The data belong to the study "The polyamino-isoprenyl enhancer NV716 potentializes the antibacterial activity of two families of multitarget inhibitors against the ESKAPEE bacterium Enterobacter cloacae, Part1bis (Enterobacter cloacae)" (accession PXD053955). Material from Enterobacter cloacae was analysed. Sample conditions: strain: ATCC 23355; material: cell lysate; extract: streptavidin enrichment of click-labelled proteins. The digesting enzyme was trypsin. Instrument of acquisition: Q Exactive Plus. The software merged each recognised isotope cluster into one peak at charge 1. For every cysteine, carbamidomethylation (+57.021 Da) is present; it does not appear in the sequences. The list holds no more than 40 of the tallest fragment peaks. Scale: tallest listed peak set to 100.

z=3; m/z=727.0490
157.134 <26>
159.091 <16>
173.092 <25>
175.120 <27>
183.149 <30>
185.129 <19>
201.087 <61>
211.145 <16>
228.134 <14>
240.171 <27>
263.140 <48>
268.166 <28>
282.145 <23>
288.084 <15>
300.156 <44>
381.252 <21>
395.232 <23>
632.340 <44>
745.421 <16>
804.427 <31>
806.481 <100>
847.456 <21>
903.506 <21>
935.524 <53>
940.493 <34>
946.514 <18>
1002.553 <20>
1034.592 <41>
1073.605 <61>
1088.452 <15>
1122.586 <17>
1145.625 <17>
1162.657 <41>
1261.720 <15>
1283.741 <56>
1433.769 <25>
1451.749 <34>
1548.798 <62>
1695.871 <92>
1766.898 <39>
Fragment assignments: 806.481 y7, 935.524 y8 +E, 1034.592 y9 +V, 1162.657 y10 +Q, 1261.720 y11 +V, 1433.769 y13 +GD, 1548.798 y14 +N(+0.98), 1695.871 y15 +F, 1766.898 y16 +A, 940.493 y17++ +L, 201.087 b2 +EA, 300.156 b3 +V, 1145.625 y10-NH3, 282.145 b3-H2O, 395.232 b4-H2O, 173.092 a2, 157.134 internal LA-CO, 185.129 internal LA, 228.134 internal VQ, 288.084 internal N(+0.98)GD
Proposed peptides:
1. EAVLAFN(+0.98)GDVQVEPFSSLKK (firm)
Molecular formula: C99H155N23O32
Precursor mass error: +2.0 ppm
Share of listed intensity explained: 58%
Cleavages seen: 11 of 19
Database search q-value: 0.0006
Protein: Probable GTP-binding protein EngB (engB, A0A6S5JSH1)
Protein positions: 164-183
Taxon: Enterobacter cloacae
Neutral mass: 2178.125 Da